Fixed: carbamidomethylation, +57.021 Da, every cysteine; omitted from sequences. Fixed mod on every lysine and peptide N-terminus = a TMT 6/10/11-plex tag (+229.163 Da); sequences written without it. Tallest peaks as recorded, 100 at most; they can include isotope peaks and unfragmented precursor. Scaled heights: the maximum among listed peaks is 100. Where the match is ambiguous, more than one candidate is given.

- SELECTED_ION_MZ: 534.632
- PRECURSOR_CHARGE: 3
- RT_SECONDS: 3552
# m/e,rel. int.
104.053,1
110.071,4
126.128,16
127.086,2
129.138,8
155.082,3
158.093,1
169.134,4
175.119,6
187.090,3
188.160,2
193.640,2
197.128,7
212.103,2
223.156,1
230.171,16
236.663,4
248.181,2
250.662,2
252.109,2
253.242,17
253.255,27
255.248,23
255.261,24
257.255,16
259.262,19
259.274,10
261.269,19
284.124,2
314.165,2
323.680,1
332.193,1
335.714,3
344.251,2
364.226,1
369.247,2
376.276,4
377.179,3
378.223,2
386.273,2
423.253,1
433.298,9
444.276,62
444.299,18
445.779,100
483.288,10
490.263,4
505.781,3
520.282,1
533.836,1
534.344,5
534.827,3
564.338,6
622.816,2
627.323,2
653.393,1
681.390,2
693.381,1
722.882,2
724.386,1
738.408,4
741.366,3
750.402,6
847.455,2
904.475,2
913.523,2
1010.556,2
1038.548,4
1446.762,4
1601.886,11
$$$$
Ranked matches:
* RNPTGPGEMGK [very likely, 90%]
Modified residues: only the fixed ones
Chemical formula: C62[13C]8H118N18[15N]2O20S
Calculated monoisotopic mass: 1600.8761 Da
Matched intensity: 21%
Bond coverage: 9 of 10
Protein: Polypeptide N-acetylgalactosaminyltransferase (MGAL_10B040723, A0A8B6DIB2)
Residues: 72-82
Order not shown by the fragments: P3-T4
Identified fragments:
| m/z | ion |
|---|---|
| 376.28 | y1 +K |
| 433.30 | y2 +G |
| 564.34 | y3 +M |
| 693.38 | y4 +E |
| 750.40 | y5 +G |
| 847.46 | y6 +P |
| 904.48 | y7 +G |
| 386.27 | b1 +R |
| 193.64 | b1 2+ |
| 250.66 | b2 2+ +N |
| 378.22 | b5 2+ +PTG |
| 1038.55 | b8 +PGE |
| 483.29 | b2-NH3 |
| 681.39 | b4-NH3 |
| 738.41 | b5-NH3 |
| 1010.56 | a8 |
| 1601.89 | precursor |
| 104.05 | immonium M |
| 230.17 | cleaved tag |
| 126.13 | tag reporter |
| 129.14 | tag reporter |

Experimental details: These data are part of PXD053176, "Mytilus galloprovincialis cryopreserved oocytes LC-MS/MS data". Taxonomy: Mytilus galloprovincialis. Recorded for this sample: material: oocytes; multiplexed conditions: seawater control, DMSO 1.5 M, ethylene glycol 1.5 M, each cryoprotectant with flash freezing or monitored slow freezing; fraction: 5. The peptides come from proteins digested with trypsin. Source instrument: LTQ Orbitrap Elite.